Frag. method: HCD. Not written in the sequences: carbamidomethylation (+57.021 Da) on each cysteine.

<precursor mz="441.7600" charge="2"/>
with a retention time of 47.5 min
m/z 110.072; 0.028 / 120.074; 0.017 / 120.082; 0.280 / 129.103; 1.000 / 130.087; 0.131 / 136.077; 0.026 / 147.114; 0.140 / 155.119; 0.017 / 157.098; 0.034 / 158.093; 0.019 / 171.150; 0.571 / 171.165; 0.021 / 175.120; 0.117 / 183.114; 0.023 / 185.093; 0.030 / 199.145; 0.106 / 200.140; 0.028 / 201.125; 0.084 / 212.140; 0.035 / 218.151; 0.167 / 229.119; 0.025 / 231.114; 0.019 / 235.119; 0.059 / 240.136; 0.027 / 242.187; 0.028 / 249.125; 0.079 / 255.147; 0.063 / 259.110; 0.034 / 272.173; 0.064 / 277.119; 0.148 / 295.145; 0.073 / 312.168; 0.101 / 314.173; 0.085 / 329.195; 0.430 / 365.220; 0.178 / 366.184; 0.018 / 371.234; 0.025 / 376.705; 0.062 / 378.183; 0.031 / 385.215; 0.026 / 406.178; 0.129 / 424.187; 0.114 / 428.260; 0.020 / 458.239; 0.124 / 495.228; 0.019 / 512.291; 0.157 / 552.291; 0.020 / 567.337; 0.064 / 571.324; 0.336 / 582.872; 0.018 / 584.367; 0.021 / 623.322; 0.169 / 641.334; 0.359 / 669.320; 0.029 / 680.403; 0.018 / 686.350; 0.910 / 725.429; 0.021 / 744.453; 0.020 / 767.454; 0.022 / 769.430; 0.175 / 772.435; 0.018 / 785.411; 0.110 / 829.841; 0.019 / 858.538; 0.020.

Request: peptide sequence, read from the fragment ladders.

Precursor (2+) at m/z 441.7600: neutral mass 881.505 Da.

Here is the y series, read from the C-terminus and starting from water plus a proton (19.018):
y1 147.114: +128.096 = K
y2 218.151: +71.037 = A
y3 365.220: +147.069 = F
y4 512.291: +147.071 = F
y5 641.334: +129.043 = E
y6 769.430: +128.096 = K
Interval from the last y ion to the full peptide (MH+): 113.08 = L/I

Beginning at a proton (1.007), read the b ions from the N-terminus:
b2 242.187: +241.180 = possibly K + L/I (order not shown)
b3 371.234: +129.047 = E

The peptide comes out as LKEFFAK, calculated mass 881.501 Da. The ladders do not distinguish L from I.

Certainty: 99%
Peak labels:
m/z 147.114: y1
m/z 218.151: y2
m/z 365.220: y3
m/z 512.291: y4
m/z 641.334: y5
m/z 769.430: y6
m/z 385.215: y6 2+
m/z 242.187: b2
m/z 371.234: b3
m/z 129.103: y1-H2O
m/z 130.087: y1-NH3
m/z 200.140: y2-H2O
m/z 201.125: y2-NH3
m/z 623.322: y5-H2O
m/z 312.168: y5-H2O 2+
m/z 376.705: y6-NH3 2+
m/z 366.184: int. FFA
m/z 406.178: int. EFF-H2O
m/z 424.187: int. EFF
m/z 495.228: int. EFFA
m/z 120.082: immonium F